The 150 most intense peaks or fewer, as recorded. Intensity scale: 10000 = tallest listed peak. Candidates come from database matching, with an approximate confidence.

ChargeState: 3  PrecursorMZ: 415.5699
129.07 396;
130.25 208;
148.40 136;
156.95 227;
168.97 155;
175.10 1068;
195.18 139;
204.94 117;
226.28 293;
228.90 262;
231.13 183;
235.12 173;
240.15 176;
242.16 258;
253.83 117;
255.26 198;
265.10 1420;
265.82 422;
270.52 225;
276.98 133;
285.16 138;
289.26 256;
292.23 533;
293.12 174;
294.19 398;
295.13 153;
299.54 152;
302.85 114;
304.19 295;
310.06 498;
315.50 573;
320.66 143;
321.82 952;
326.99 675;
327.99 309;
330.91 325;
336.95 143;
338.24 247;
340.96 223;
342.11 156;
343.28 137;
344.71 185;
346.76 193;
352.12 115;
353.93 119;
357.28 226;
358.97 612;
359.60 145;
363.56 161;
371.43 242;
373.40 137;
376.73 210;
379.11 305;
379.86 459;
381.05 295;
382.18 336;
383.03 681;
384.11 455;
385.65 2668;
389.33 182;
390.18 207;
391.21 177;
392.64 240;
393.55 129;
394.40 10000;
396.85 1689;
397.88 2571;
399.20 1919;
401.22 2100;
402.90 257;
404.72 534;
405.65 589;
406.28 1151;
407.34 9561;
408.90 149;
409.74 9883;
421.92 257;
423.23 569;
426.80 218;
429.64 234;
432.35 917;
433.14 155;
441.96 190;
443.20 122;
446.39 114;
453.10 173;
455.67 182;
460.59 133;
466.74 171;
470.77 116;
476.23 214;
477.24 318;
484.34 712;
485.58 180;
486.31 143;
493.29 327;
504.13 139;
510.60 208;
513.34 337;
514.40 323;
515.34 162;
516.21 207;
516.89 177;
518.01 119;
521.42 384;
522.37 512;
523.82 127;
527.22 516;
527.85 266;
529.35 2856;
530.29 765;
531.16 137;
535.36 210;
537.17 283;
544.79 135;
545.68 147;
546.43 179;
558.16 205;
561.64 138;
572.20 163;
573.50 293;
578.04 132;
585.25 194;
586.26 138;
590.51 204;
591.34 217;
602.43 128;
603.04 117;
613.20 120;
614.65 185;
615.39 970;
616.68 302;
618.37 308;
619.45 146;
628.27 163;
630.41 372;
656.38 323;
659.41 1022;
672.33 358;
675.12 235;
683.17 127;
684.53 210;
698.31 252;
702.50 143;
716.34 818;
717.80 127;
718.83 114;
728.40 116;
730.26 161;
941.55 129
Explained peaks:
ion	m/z
y1	175.10
y2	304.19
y3	432.35
y4	529.35
y4++	265.10
y5	630.41
b4	484.34
b5	615.39
b6	716.34
b7++	407.34
a3	357.28
parent-H2O+++	409.74
y4 iso1	530.29
Top candidate: VREVMTPKER
Posterior probability: 99%
Chemical formula: C52H93N17O16S | Mass error: +13.8 ppm | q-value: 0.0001 | Residues the ladder does not order: V1-V4

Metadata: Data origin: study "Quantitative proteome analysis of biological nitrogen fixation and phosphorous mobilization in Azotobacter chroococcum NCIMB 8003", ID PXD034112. Label-free quantitative proteomics of the free-living diazotroph Azotobacter chroococcum grown under nitrogen-fixing (diazotrophic) and/or phosphorus-mobilizing conditions. Cells were sampled at matched growth and consumption rates to compare proteome changes between conditions. The dataset was later reanalysed to test how statistical methods affect functional enrichment. Sample details: organism: Azotobacter chroococcum; strain: NCIMB 8003; material: cells. Digested with trypsin. Acquisition details: instrument Orbitrap Fusion, fragmentation CID. Low-resolution MS/MS; allow 0.5 m/z on fragment masses.